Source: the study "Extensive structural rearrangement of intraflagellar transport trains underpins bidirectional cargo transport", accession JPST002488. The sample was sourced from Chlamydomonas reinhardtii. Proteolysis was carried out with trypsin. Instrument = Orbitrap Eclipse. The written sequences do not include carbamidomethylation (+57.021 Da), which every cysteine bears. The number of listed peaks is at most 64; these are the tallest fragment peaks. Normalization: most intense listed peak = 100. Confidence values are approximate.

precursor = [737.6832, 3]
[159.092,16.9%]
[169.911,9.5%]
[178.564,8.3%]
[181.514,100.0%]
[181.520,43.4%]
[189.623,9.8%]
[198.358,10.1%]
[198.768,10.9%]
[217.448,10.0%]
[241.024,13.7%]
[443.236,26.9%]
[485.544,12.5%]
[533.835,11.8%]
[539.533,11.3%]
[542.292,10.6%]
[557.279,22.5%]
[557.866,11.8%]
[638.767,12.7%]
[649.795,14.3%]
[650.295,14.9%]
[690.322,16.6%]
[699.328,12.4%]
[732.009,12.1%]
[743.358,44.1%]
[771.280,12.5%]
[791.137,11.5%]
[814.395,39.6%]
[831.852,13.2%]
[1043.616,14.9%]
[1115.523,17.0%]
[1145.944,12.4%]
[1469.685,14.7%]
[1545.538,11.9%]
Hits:
1. VNTLAGHSCGVSDVAWNPNGR	fairly confident, 90%
Modified residues: only the fixed ones
Formula: C92H143N31O31S
Mass error: -0.4 ppm
Matched intensity: 39%
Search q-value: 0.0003
Protein: Protein Mut11 (Mut11, Q8W1K8)
Position in protein: 75-95
Stretches of unproven order: V1-V11, S12-D13, P18-R21
Peak labels: 159.092 Imm-W | 443.236 y4 | 557.279 y5 | 649.795 b13^2 | 650.295 b13^2+i | 690.322 b14-H2O^2 | 699.328 b14^2 | 732.009 p-NH3^3 | 743.358 y6 | 814.395 y7 | 1115.523 y10